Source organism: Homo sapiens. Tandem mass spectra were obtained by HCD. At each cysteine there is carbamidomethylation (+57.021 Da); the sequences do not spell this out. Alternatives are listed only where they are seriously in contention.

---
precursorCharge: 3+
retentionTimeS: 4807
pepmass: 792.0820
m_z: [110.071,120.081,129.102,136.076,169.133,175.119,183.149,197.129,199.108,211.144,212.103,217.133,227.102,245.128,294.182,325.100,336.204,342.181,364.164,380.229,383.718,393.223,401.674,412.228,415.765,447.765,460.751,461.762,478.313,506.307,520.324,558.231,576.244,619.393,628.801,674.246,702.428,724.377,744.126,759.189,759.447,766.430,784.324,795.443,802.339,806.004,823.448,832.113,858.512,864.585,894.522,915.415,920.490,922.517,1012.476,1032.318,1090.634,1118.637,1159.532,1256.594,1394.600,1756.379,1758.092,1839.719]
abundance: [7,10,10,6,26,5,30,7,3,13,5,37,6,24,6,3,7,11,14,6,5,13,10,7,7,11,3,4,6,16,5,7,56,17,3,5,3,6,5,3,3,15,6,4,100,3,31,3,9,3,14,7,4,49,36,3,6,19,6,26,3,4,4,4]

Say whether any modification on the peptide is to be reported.
Modified: yes (oxidation on M7).

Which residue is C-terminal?
The residue is lysine (K).

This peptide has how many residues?
The peptide has 22 residues.

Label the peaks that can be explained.
- y3 +GCK, 364.16
- y5 +PD, 576.24
- y7 +PE, 802.34
- y7++, 401.67
- y8 +I, 915.42
- y9 +P, 1012.48
- y11 +PF, 1256.59
- y11++, 628.80
- b3 +VVH, 336.20
- b4 +G, 393.22
- b5 +I, 506.31
- b6 +L, 619.39
- b7 +M[Oxidation], 766.43
- b7++, 383.72
- b8 +G, 823.45
- b8++, 412.23
- b9 +V, 922.52
- b9++, 461.76
- b11 +PV, 1118.64
- y1-H2O, 129.10
- y5-H2O, 558.23
- y7-H2O, 784.32
- b7-CH4SO, 702.43
- b8-CH4SO, 759.45
- a5, 478.31
- a9, 894.52
- VP-CO internal, 169.13
- PI-CO internal, 183.15
- VP internal, 197.13
- PE-CO internal, 199.11
- PI internal, 211.14
- PF-CO internal, 217.13
- PE internal, 227.10
- PF internal, 245.13
- PVP internal, 294.18
- PFP internal, 342.18
- immonium H, 110.07
- immonium F, 120.08

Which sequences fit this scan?
1. VVHGILM[Oxidation]GVPVPFPIPEPDGCK, near certain, 99%

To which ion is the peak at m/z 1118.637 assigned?
mz=1118.637; ion=b11; description=the first 11 residues (VVHGILMGVPV), charge 1+

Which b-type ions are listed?
b3, b4, b5, b6, b7, b8, b9 and b11.

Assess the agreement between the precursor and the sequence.
The deviation from the calculated m/z of 792.0814 is +0.7 ppm.

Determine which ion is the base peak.
m/z 802.339 is labelled y7, which refers to the last 7 residues (PEPDGCK), charge 1+.